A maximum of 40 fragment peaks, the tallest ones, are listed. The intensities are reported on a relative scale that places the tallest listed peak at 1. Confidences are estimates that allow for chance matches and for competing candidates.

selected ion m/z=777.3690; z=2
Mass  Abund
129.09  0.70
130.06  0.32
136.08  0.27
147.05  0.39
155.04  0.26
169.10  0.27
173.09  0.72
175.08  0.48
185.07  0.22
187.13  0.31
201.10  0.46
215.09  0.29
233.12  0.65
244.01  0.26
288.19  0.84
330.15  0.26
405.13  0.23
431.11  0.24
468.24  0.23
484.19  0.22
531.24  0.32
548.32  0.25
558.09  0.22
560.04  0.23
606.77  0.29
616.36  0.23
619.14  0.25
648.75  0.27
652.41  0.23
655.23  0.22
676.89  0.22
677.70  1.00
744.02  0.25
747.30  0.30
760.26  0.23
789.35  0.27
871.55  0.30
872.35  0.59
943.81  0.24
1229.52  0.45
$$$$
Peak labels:
mz,ion
175.08,y(1)+
233.12,a(2)+
288.19,y(2)+
405.13,b(4)+
531.24,y(4)+
619.14,y(10)++
747.30,b(7)-H2O+
789.35,y(6)+
Plausible peptides:
#1 FLGSNVM(+15.99)EEQDLR (secure, 99%)
Modifications: oxidation on M7
Molecular formula: C65H104N18O24S
Calculated mass: 1552.7192 Da
Precursor mass error: +2.8 ppm
Matched intensity: 24%
Cleavages seen: 6 of 12
Observed mass: 1552.723 Da

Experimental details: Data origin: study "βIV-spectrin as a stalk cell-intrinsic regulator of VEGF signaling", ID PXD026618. Taxonomy: Mus musculus. Conditions of this sample: material: endothelial cells. The instrument used was Orbitrap Fusion Lumos. The fragment scans are low resolution (about ±0.5 m/z).